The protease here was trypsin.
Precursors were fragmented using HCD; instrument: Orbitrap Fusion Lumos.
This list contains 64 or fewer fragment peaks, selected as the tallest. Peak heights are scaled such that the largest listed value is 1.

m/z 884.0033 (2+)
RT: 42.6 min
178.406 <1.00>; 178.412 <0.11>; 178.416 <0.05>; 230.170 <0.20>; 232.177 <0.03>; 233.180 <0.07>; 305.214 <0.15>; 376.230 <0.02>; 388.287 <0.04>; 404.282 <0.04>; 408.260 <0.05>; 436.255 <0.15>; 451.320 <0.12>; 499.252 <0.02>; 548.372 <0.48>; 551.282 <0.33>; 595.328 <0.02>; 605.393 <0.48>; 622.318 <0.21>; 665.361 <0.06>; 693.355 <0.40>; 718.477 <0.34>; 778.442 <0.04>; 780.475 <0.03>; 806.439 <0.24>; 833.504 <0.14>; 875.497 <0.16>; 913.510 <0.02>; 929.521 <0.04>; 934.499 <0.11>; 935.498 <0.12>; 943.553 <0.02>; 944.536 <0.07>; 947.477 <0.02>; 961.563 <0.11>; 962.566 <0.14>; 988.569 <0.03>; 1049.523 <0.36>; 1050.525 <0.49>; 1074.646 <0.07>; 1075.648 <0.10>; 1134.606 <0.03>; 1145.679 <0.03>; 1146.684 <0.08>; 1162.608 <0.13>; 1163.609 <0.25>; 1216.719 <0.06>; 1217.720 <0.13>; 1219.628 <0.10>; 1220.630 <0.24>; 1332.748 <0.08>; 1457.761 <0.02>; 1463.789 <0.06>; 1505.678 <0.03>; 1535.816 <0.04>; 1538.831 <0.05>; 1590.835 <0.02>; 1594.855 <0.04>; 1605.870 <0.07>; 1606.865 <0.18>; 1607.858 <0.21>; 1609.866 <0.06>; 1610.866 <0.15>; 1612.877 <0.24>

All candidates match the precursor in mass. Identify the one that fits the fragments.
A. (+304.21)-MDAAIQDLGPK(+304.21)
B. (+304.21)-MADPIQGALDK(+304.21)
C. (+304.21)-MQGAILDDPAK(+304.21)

A, that is, (+304.21)-MDAAIQDLGPK(+304.21).

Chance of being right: 99%
Peak identities: 305.214: tag ion | 408.260: a1 | 436.255: b1 | 451.320: y1 | 548.372: y2 | 551.282: b2 | 605.393: y3 | 622.318: b3 | 665.361: a4 | 693.355: b4 | 718.477: y4 | 778.442: a5 | 806.439: b5 | 833.504: y5 | 934.499: b6 | 935.498: b6 isotope | 943.553: y6-H2O | 944.536: y6-NH3 | 961.563: y6 | 1049.523: b7 | 1074.646: y7 | 1134.606: a8 | 1145.679: y8 | 1162.608: b8 | 1216.719: y9 | 1219.628: b9